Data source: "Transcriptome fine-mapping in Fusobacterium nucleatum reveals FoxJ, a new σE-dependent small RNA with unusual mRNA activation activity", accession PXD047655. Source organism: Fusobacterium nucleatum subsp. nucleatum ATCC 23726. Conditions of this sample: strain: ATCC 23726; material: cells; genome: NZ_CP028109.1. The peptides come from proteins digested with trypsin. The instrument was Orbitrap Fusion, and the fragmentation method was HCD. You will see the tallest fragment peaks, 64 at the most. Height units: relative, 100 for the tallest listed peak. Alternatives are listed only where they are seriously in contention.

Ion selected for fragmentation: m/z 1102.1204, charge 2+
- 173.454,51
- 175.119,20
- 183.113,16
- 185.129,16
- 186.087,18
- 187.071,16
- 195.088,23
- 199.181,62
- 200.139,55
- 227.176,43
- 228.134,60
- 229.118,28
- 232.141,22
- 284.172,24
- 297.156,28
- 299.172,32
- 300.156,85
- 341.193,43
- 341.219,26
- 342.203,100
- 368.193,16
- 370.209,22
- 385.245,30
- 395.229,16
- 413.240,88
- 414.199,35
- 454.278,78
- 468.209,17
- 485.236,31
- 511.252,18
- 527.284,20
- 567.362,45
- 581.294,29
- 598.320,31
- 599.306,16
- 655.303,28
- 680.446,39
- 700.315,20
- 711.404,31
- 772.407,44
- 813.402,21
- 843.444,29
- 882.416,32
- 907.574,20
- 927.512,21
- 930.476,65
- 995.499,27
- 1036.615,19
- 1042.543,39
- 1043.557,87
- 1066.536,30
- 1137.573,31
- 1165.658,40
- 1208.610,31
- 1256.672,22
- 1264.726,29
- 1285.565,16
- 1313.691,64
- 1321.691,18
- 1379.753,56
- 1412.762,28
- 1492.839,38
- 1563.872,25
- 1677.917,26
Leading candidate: IIDALNALDVEENILILGHK
P(correct): 0.99
Other candidates: none close
Mods: none
Calculated monoisotopic mass: 2202.2260 Da
Bonds covered: 16 of 19
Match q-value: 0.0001
Species: Fusobacterium nucleatum
Precursor neutral mass: 2202.226 Da
Peak labels: 199.181 (a2), 227.176 (b2), 284.172 (y2), 299.172 (int. ALN), 300.156 (int. IDA), 341.193 (y3), 341.219 (int. NIL), 342.203 (b3), 370.209 (int. ALNA), 385.245 (a4), 395.229 (b4-H2O), 413.240 (b4), 414.199 (int. DALN), 454.278 (y4), 567.362 (y5), 680.446 (y6), 711.404 (b7), 907.574 (y8), 1036.615 (y9), 1165.658 (y10), 1264.726 (y11), 1379.753 (y12), 1492.839 (y13), 1563.872 (y14), 1677.917 (y15)